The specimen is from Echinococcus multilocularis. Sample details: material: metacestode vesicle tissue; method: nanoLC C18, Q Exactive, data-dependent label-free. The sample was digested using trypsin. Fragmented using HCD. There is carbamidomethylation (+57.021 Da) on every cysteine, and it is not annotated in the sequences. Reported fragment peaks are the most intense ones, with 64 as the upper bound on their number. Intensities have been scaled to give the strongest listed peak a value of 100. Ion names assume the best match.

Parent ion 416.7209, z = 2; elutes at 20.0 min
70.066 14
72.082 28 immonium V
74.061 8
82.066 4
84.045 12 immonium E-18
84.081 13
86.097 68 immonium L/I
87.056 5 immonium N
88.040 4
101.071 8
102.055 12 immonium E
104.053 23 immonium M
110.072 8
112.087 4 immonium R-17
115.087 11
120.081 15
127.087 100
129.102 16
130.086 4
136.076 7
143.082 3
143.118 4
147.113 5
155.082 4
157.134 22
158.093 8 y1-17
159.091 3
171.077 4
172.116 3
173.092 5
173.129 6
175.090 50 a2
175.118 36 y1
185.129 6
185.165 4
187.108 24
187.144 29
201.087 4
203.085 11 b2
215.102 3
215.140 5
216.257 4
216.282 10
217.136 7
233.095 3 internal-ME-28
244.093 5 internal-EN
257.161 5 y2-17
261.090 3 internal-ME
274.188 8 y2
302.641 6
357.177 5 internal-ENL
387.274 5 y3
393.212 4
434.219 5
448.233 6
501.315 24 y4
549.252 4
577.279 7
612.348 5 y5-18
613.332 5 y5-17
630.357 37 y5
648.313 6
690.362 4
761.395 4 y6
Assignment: AMENLVR (99%)
Molecular formula: C34H61N11O11S
Monoisotopic mass: 831.4273 Da
Share of listed intensity explained: 47%
Backbone bonds with an ion: 6 of 6
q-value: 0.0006
Protein: Aldo keto reductase family 1 member B4 (EmuJ_001163200, A0A068Y0M7)
Location: 132-138
Species: Echinococcus multilocularis
Stretches of unproven order: none